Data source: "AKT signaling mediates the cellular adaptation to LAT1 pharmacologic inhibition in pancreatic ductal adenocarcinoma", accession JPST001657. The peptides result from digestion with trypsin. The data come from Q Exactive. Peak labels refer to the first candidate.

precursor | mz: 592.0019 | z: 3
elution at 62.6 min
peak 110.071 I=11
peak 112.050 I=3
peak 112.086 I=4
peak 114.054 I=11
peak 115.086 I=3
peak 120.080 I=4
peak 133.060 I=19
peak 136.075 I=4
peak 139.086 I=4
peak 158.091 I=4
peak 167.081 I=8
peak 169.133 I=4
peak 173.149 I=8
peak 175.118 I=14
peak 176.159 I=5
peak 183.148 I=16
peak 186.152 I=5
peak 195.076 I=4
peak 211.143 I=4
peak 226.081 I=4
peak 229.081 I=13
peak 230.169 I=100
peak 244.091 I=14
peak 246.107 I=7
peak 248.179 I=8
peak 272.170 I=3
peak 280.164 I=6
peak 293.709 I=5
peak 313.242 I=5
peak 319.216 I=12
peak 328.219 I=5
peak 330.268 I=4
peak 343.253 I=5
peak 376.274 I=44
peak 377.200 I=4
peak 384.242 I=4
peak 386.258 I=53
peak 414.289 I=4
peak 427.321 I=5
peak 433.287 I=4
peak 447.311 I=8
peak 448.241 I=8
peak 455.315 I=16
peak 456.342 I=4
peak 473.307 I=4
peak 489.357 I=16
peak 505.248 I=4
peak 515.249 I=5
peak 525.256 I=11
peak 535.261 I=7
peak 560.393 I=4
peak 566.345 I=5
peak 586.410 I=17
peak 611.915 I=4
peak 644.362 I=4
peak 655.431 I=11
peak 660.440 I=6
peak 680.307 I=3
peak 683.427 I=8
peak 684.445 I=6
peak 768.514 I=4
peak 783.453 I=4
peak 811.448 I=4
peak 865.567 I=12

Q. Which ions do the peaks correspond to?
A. 376.274 y1; 489.357 y2; 586.410 y3; 293.709 y3^2; 114.054 b1; 229.081 b2; 811.448 b5; 655.431 y4-98; 328.219 y4-98^2; 768.514 y5-98; 865.567 y6-98; 433.287 y6-98^2; 611.915 y7-98^2; 660.440 y8-98^2; 783.453 a5; 230.169 intact tag

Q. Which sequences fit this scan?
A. (ac)-ADQPK(tmt)PIS(ph)PLK(tmt) (high, 99%)

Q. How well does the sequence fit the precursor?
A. Theoretical m/z 592.0021; mass error -0.3 ppm.